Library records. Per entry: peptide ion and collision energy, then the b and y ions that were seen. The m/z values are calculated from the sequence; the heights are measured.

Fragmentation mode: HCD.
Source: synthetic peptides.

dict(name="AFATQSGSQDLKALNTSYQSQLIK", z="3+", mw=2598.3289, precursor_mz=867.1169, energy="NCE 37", ms2={
    147.113: (16, "y1"),
    219.113: (100, "b2"),
    260.197: (18, "y2"),
    290.150: (25, "b3"),
    373.281: (12, "y3"),
    391.198: (9, "b4"),
    501.340: (8, "y4"),
    588.372: (18, "y5"),
    716.430: (8, "y6"),
    747.420: (3, "y13²⁺"),
    879.493: (9, "y7"),
    966.525: (12, "y8"),
    1041.047: (3, "y19²⁺"),
    1067.573: (9, "y9"),
    1181.616: (11, "y10"),
    1294.700: (9, "y11"),
    1365.737: (15, "y12"),
    1493.832: (5, "y13"),
    1721.943: (2, "y15")
})

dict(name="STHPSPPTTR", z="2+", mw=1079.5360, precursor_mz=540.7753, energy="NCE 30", ms2={
    175.119: (2, "y1"),
    286.164: (3, "y5²⁺"),
    304.145: (1, "b6²⁺"),
    326.146: (32, "b3"),
    378.206: (6, "y7²⁺"),
    423.199: (1, "b4"),
    446.735: (27, "y8²⁺"),
    474.267: (1, "y4"),
    497.259: (1, "y9²⁺"),
    510.231: (2, "b5"),
    571.320: (8, "y5"),
    658.352: (7, "y6"),
    755.405: (100, "y7"),
    892.464: (2, "y8")
})

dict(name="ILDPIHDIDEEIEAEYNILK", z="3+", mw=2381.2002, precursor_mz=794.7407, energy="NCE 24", ms2={
    147.113: (15, "y1"),
    227.175: (23, "b2"),
    260.197: (14, "y2"),
    342.202: (16, "b3"),
    373.281: (5, "y3"),
    390.219: (1, "y6²⁺"),
    425.737: (2, "y7²⁺"),
    487.324: (14, "y4"),
    490.258: (3, "y8²⁺"),
    516.772: (4, "b9²⁺"),
    546.800: (12, "y9²⁺"),
    552.339: (1, "b5"),
    581.293: (9, "b10²⁺"),
    645.814: (67, "b11²⁺"),
    650.387: (30, "y5"),
    689.398: (1, "b6"),
    702.356: (14, "b12²⁺"),
    766.878: (18, "b13²⁺"),
    779.430: (41, "y6"),
    802.396: (6, "b14²⁺"),
    804.425: (5, "b7"),
    850.467: (90, "y7"),
    866.917: (4, "b15²⁺"),
    915.941: (4, "y15²⁺"),
    917.509: (7, "b8"),
    948.449: (2, "b16²⁺"),
    979.509: (100, "y8"),
    1005.471: (3, "b17²⁺"),
    1021.010: (15, "y17²⁺"),
    1032.536: (7, "b9"),
    1062.013: (6, "b18²⁺"),
    1078.523: (29, "y18²⁺"),
    1092.594: (21, "y9"),
    1118.555: (1, "b19²⁺"),
    1135.065: (5, "y19²⁺"),
    1161.579: (14, "b10"),
    1221.636: (4, "y10"),
    1290.621: (67, "b11"),
    1350.679: (1, "y11"),
    1403.705: (13, "b12"),
    1465.706: (2, "y12"),
    1532.748: (2, "b13")
})

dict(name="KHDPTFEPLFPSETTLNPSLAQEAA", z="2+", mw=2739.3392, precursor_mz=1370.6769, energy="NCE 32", ms2={
    161.092: (6, "y2"),
    266.161: (16, "b2"),
    290.135: (8, "y3"),
    381.188: (33, "b3"),
    418.193: (18, "y4"),
    478.241: (2, "b4"),
    489.230: (9, "y5"),
    579.289: (6, "b5"),
    602.314: (6, "y6"),
    689.346: (2, "y7"),
    726.357: (22, "b6"),
    763.370: (3, "b13²⁺"),
    786.399: (100, "y8"),
    813.894: (3, "b14²⁺"),
    855.400: (88, "b7"),
    864.417: (7, "b15²⁺"),
    900.442: (13, "y9"),
    920.959: (13, "b16²⁺"),
    952.452: (3, "b8"),
    977.981: (27, "b17²⁺"),
    1013.526: (2, "y10"),
    1026.507: (6, "b18²⁺"),
    1065.536: (23, "b9"),
    1070.023: (7, "b19²⁺"),
    1126.565: (8, "b20²⁺"),
    1162.084: (7, "b21²⁺"),
    1212.605: (68, "b10"),
    1226.113: (2, "b22²⁺"),
    1290.635: (3, "b23²⁺"),
    1309.658: (2, "b11"),
    1326.153: (2, "b24²⁺"),
    1396.690: (2, "b12"),
    1528.749: (3, "y15")
})

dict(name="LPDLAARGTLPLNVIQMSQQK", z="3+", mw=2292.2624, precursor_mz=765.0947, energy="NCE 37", ms2={
    147.113: (20, "y1"),
    211.144: (54, "b2"),
    275.171: (30, "y2"),
    326.171: (52, "b3"),
    369.219: (4, "b7²⁺"),
    403.230: (12, "y3"),
    431.726: (2, "y7²⁺"),
    439.255: (21, "b4"),
    448.253: (33, "b9²⁺"),
    490.262: (69, "y4"),
    504.795: (13, "b10²⁺"),
    510.292: (3, "b5"),
    553.322: (23, "b11²⁺"),
    609.864: (5, "b12²⁺"),
    621.302: (62, "y5"),
    666.885: (13, "b13²⁺"),
    716.420: (5, "b14²⁺"),
    737.430: (7, "b7"),
    749.361: (57, "y6"),
    862.445: (70, "y7"),
    895.500: (100, "b9"),
    961.514: (20, "y8"),
    984.557: (4, "y18²⁺"),
    1008.584: (82, "b10"),
    1042.070: (6, "y19²⁺"),
    1075.556: (23, "y9"),
    1090.596: (5, "y20²⁺"),
    1105.636: (14, "b11"),
    1188.641: (5, "y10"),
    1218.720: (12, "b12"),
    1285.693: (7, "y11"),
    1332.763: (22, "b13"),
    1431.832: (6, "b14")
})

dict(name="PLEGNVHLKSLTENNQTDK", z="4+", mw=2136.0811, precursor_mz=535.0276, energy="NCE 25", ms2={
    147.113: (42, "y1"),
    211.144: (38, "b2"),
    246.127: (6, "y4²⁺"),
    262.140: (18, "y2"),
    303.148: (8, "y5²⁺"),
    340.187: (9, "b3"),
    360.170: (14, "y6²⁺"),
    363.187: (40, "y3"),
    374.193: (28, "b7²⁺"),
    424.691: (6, "y7²⁺"),
    430.579: (17, "b12³⁺"),
    473.593: (49, "b13³⁺"),
    475.215: (6, "y8²⁺"),
    491.246: (42, "y4"),
    509.930: (9, "y13³⁺"),
    511.251: (15, "b5"),
    511.607: (22, "b14³⁺"),
    542.953: (8, "y14³⁺"),
    549.621: (33, "b15³⁺"),
    592.308: (21, "b16³⁺"),
    594.840: (12, "b11²⁺"),
    599.974: (23, "y16³⁺"),
    605.289: (62, "y5"),
    610.320: (9, "b6"),
    642.989: (100, "y17³⁺"),
    645.364: (23, "b12²⁺"),
    680.683: (90, "y18³⁺"),
    695.862: (27, "y12²⁺"),
    709.886: (29, "b13²⁺"),
    719.332: (87, "y6"),
    764.392: (27, "y13²⁺"),
    766.907: (13, "b14²⁺"),
    823.928: (10, "b15²⁺"),
    848.374: (45, "y7"),
    899.458: (11, "y16²⁺"),
    949.422: (17, "y8"),
    963.979: (6, "y17²⁺")
})

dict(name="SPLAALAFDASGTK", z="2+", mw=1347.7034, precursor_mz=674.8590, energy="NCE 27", ms2={
    147.113: (10, "y1"),
    185.092: (34, "b2"),
    298.176: (54, "b3"),
    305.182: (8, "y3"),
    369.213: (63, "b4"),
    392.214: (9, "y4"),
    440.250: (59, "b5"),
    463.251: (15, "y5"),
    553.334: (32, "b6"),
    578.278: (15, "y6"),
    624.372: (15, "b7"),
    631.343: (24, "y13²⁺"),
    725.346: (53, "y7"),
    771.440: (4, "b8"),
    796.384: (100, "y8"),
    909.468: (84, "y9"),
    980.505: (94, "y10"),
    1051.542: (66, "y11"),
    1164.626: (23, "y12")
})